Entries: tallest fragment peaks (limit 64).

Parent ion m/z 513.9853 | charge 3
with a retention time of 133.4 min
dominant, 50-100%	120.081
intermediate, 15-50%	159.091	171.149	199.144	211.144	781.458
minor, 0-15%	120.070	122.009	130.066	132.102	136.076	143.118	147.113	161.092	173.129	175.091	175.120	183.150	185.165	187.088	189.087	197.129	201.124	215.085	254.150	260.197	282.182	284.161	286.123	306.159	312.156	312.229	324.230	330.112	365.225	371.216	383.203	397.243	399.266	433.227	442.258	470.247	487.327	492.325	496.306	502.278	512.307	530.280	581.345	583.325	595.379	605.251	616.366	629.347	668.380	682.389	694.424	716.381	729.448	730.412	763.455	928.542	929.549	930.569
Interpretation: TSPLLVSLIENILK (0.90)
Calculated monoisotopic mass: 1538.9283 Da
Explained intensity: 11%
Cleavages seen: 7 of 13
Organism: Rattus norvegicus
Measured neutral mass: 1538.934 Da
Labelled peaks: 147.113 (y1), 161.092 (a2), 189.087 (b2), 260.197 (y2), 365.225 (y6^2+), 487.327 (y4), 512.307 (b5), 616.366 (y5), 729.448 (y6)

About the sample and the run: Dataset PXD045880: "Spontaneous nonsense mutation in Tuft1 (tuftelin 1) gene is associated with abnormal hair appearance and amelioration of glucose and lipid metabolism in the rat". The material is from Rattus norvegicus. Sample details: strain: BXH6 recombinant inbred; material: liver; genotype: wild type. The proteins had been digested by trypsin. For these measurements the instrument was Orbitrap Exploris 480 and fragmentation was done by HCD.